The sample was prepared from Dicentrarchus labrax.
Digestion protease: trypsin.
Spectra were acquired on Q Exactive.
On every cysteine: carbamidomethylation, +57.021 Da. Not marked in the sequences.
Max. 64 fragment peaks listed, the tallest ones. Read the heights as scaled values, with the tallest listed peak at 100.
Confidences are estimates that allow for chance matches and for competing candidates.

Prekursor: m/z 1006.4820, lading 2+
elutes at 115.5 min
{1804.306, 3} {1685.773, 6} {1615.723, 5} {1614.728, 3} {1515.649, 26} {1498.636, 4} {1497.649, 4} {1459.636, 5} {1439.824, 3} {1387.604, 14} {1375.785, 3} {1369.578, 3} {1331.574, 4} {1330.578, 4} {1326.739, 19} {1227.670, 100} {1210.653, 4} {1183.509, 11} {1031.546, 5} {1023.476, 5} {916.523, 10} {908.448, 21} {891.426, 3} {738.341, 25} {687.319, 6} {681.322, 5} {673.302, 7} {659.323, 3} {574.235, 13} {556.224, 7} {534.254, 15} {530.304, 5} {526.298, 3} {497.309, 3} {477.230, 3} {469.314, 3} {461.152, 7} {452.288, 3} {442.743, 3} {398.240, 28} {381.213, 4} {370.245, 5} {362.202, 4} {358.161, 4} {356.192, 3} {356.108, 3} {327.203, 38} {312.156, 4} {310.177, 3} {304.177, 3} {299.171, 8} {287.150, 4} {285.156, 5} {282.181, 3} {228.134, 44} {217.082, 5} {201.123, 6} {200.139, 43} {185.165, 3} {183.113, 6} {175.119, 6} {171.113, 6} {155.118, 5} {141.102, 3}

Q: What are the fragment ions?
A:
* 228.13 = b2
* 200.14 = a2
* 327.20 = b3
* 398.24 = b4
* 1515.65 = y15
* 738.34 = y7
* 908.45 = y9
* 534.25 = y5
* 1387.60 = y13
* 1183.51 = y11
* 299.17 = internal AVGA
* 171.11 = internal VA
* 1685.77 = y17
* 681.32 = y6
* 285.16 = internal VGAG
* 370.25 = a4
* 1023.48 = y10
* 1615.72 = y16 isotope
* 362.20 = y3
* 1331.57 = y12 isotope
* 1498.64 = y15-NH3
* 1330.58 = y12
* 1497.65 = y15-H2O
* 381.21 = b4-NH3
* 310.18 = b3-NH3
* 1614.73 = y16
* 469.31 = a5
* 477.23 = y4
* 497.31 = b5
* 891.43 = y9-NH3
* 1369.58 = y13-H2O

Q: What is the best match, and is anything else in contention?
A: NIVAVGAGFCDGLGFGDNTK (confidence 0.99)

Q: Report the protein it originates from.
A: Glycerol-3-phosphate dehydrogenase [NAD(+)] (A0A8C4IU65), residues 262 to 281 (shared; other genes: 5).